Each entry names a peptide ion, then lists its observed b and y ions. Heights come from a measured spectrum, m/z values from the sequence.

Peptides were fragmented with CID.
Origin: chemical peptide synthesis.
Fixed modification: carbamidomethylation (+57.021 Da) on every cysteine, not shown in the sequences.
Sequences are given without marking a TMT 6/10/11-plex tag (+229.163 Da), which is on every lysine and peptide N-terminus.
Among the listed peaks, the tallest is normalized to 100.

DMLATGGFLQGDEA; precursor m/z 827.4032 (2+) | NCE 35
345.197,29.1 <b1>
391.146,9.1 <y4>
476.238,9.1 <b2>
519.205,34.5 <y5>
589.322,47.3 <b3>
632.289,54.6 <y6>
660.359,100.0 <b4>
761.406,63.7 <b5>
779.357,21.8 <y7>
836.378,3.6 <y8>
875.449,25.5 <b7>
893.400,43.7 <y9>
994.448,63.7 <y10>
1022.518,72.7 <b8>
1065.485,29.1 <y11>
1135.602,69.1 <b9>
1178.569,10.9 <y12>
1263.661,56.4 <b10>
1309.609,10.9 <y13>
1320.682,3.6 <b11>
1435.709,9.1 <b12>

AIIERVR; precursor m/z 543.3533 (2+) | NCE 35
175.119,20.0 <y1>
274.187,21.0 <y2>
301.207,32.0 <b1>
393.253,3.0 <y6^2>
406.763,23.0 <b5^2>
414.291,37.0 <b2>
430.288,69.0 <y3>
456.297,29.0 <b6^2>
527.375,40.0 <b3>
559.331,13.0 <y4>
656.418,100.0 <b4>
672.415,32.0 <y5>
785.499,23.0 <y6>
812.519,14.0 <b5>
911.588,34.0 <b6>

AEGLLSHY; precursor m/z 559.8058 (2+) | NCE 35
301.207,12.0 <b1>
319.140,29.0 <y2>
345.184,5.0 <y6^2>
406.172,19.0 <y3>
430.250,8.0 <b2>
469.269,85.0 <b7^2>
487.271,4.0 <b3>
519.256,6.0 <y4>
600.355,19.0 <b4>
689.362,4.0 <y6>
713.440,56.0 <b5>
800.472,100.0 <b6>
818.404,1.0 <y7>
937.530,2.0 <b7>